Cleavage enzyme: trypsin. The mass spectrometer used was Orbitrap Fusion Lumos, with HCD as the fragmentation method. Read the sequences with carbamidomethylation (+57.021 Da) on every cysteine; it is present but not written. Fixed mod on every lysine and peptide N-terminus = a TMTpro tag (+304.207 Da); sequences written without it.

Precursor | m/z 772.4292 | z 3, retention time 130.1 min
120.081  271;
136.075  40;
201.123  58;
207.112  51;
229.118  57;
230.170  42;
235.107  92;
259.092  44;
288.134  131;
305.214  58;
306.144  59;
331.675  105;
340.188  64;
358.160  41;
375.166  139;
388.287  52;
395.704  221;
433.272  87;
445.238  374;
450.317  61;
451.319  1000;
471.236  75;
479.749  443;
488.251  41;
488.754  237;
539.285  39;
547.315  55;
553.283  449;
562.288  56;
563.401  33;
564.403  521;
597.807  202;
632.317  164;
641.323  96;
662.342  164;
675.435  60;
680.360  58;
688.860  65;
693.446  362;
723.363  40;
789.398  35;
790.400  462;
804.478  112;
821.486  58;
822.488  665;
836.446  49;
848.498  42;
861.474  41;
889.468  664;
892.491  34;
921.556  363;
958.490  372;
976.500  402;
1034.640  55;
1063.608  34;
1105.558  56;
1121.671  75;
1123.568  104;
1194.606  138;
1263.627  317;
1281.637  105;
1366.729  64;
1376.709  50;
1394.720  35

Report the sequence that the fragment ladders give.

Given a precursor m/z of 772.4292 and a charge of 3+, the neutral mass equals 2314.266 Da.

y fragments, read from the C-terminus, starting with one water and one proton (19.018):
y1 451.319: +432.301 = K(+304.21)
y2 564.403: +113.084 = L/I
y3 693.446: +129.043 = E
y4 822.488: +129.042 = E
y5 921.556: +99.068 = V
y6 1034.640: +113.084 = L/I
y7 1121.671: +87.031 = S
From: last y ion; to: whole peptide (MH+); difference: 1193.60 = an unassigned stretch

Reading from the N-terminal end, the b series starts at a proton (1.007):
b1 433.272: +432.265 = Q with the terminal +304.21
b2 547.315: +114.043 = N
b3 662.342: +115.027 = D
b4 790.400: +128.058 = Q
b5 889.468: +99.068 = V
b6 976.500: +87.032 = S
b7 1123.568: +147.068 = F
b8 1194.606: +71.038 = A
b9 1281.637: +87.031 = S
b10 1394.720: +113.083 = L/I

It matches QNDQVSFASLVEELK, which is 2314.267 Da by calculation. The steps do not tell L from I, so the letters chosen there are not shown by the ladders.

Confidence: confident, 99%
Identified fragments:
- 120.081: Imm-F
- 201.123: SL internal
- 207.112: SF-CO internal
- 229.118: VE internal
- 235.107: SF internal
- 259.092: EE internal
- 288.134: SFA-H2O internal
- 305.214: whole tag
- 306.144: SFA internal
- 358.160: VEE internal
- 433.272: b1
- 451.319: y1
- 547.315: b2
- 564.403: y2
- 662.342: b3
- 675.435: y3-H2O
- 693.446: y3
- 790.400: b4
- 804.478: y4-H2O
- 822.488: y4
- 861.474: a5
- 889.468: b5
- 921.556: y5
- 958.490: b6-H2O
- 976.500: b6
- 1034.640: y6
- 1105.558: b7-H2O
- 1121.671: y7
- 1123.568: b7
- 1194.606: b8
- 1263.627: b9-H2O
- 1281.637: b9
- 1366.729: a10
- 1376.709: b10-H2O
- 1394.720: b10